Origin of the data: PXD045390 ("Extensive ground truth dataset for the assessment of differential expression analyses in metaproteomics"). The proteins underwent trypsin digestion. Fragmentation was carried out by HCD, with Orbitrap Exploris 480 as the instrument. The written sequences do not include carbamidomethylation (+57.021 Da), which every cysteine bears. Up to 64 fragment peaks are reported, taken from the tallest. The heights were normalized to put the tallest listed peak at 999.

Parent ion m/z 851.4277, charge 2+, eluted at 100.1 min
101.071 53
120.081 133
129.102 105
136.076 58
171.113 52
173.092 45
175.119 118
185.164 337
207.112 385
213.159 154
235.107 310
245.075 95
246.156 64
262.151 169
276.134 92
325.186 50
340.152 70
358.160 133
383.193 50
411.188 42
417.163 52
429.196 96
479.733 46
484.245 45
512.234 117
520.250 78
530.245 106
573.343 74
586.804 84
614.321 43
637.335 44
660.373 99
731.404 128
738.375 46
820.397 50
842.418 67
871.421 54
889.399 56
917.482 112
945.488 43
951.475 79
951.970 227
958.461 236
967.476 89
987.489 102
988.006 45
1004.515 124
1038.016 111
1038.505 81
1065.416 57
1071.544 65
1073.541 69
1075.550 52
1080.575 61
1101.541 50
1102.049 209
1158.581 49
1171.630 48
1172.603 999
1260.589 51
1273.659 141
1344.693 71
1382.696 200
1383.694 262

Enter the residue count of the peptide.
Residues: 16.

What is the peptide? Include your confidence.
EDLATPASWASPISTR, 99%

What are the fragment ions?
175.12 y1
245.08 b2
340.15 b3-H2O
358.16 b3
411.19 b4-H2O
429.20 b4
512.23 b5-H2O
530.25 b5
573.34 y5
586.80 y11++
637.34 y12++
660.37 y6
731.40 y7
842.42 precursor-H2O++
917.48 y8
987.49 y9-NH3
1004.52 y9
1075.55 y10
1172.60 y11
1273.66 y12
1344.69 y13